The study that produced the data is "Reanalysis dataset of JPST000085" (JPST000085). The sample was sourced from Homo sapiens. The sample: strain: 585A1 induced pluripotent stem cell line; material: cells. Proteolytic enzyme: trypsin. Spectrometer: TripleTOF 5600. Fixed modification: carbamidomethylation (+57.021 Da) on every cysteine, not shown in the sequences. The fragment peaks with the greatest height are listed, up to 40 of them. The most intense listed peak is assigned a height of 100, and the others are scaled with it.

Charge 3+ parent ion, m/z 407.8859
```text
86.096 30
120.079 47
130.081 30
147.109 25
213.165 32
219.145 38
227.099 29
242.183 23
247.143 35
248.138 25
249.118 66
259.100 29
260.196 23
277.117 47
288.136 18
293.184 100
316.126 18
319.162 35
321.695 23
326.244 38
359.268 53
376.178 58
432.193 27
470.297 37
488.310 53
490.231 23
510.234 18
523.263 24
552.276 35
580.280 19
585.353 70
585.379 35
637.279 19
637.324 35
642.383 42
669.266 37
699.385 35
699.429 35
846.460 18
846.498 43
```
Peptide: VFEFGGPEVLK
Assignment confidence: 99%
PTMs: none
Chemical formula: C59H88N12O16
Monoisotopic mass: 1220.6441 Da
Mass error: -6.7 ppm
Backbone bonds with an ion: 8 of 10
Species: Homo sapiens
Measured neutral mass: 1220.636 Da
Peak assignments: imm. L/I at 86.096, imm. F at 120.079, a2 at 219.145, b2 at 247.143, y2 at 260.196, internal FE at 277.117, y5 2+ at 293.184, y6 2+ at 321.695, y3 at 359.268, y4-H2O at 470.297, y4 at 488.310, b4 at 523.263, b5 at 580.280, y5 at 585.353, y6 at 642.383, y8 at 846.460